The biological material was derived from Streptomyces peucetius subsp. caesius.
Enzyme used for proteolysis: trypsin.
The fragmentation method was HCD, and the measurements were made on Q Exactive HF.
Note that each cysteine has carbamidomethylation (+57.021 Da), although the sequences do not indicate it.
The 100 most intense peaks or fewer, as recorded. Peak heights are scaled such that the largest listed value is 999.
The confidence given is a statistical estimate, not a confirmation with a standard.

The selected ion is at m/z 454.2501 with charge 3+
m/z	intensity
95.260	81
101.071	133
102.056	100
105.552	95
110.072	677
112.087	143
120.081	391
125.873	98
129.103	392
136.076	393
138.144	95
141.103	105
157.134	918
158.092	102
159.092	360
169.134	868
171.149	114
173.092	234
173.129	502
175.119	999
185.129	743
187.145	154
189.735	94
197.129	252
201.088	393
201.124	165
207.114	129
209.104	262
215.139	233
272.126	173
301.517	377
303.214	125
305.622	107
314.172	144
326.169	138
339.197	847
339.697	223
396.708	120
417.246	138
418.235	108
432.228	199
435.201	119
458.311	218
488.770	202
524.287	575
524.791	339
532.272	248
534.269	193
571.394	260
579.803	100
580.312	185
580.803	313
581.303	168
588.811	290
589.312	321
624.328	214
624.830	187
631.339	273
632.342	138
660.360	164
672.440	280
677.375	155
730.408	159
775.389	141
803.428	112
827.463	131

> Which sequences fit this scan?
  LAEALADFGAARR [almost certain]

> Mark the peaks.
102.056 is Imm-E | 112.087 is Imm-R-NH3 | 120.081 is Imm-F | 157.134 is a2+ | 158.092 is y1-NH3+ | 175.119 is y1+ | 185.129 is b2+ | 272.126 is int AEA | 314.172 is b3+ | 339.197 is y6++ | 339.697 is y6++ iso1 | 396.708 is y7++ | 432.228 is y8++ | 488.770 is y9++ | 524.287 is y10++ | 524.791 is y10++ iso1 | 579.803 is y11-H2O++ | 588.811 is y11++ | 589.312 is y11++ iso1 | 624.328 is y12++ | 624.830 is y12++ iso1 | 660.360 is y6-NH3+ | 775.389 is y7-NH3+